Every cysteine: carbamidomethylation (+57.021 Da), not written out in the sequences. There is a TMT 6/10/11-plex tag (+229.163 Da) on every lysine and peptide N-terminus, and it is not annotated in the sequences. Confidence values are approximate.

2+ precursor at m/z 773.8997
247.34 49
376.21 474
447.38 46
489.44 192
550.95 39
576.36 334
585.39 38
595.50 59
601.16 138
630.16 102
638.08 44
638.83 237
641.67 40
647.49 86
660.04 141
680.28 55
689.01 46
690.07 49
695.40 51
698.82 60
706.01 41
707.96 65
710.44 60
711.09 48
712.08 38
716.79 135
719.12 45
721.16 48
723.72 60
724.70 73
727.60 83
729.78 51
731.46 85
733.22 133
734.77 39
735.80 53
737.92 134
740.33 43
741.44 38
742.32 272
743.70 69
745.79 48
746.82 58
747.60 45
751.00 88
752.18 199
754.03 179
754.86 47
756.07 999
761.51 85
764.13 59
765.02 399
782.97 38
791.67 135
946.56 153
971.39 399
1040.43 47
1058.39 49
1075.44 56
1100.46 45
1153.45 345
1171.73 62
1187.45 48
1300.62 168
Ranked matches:
1. EIS(ph)FANAEK [0.70]
2. anything else [0.30]
Marked peaks: 376.21 (y1), 489.44 (y7-H3PO4++), 576.36 (y3), 761.51 (y5), 765.02 (prec-H2O++), 971.39 (b6), 1058.39 (y7-NH3), 1075.44 (y7), 1153.45 (b8-H2O)

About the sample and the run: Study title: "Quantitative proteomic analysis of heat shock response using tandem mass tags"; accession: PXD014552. Organism: Saccharomyces cerevisiae. Recorded for this sample: run type: fraction series; method: TMT 2-plex, multinotch SPS-MS3, Orbitrap Fusion. Fragments were measured at unit resolution, so match them within 0.5 m/z.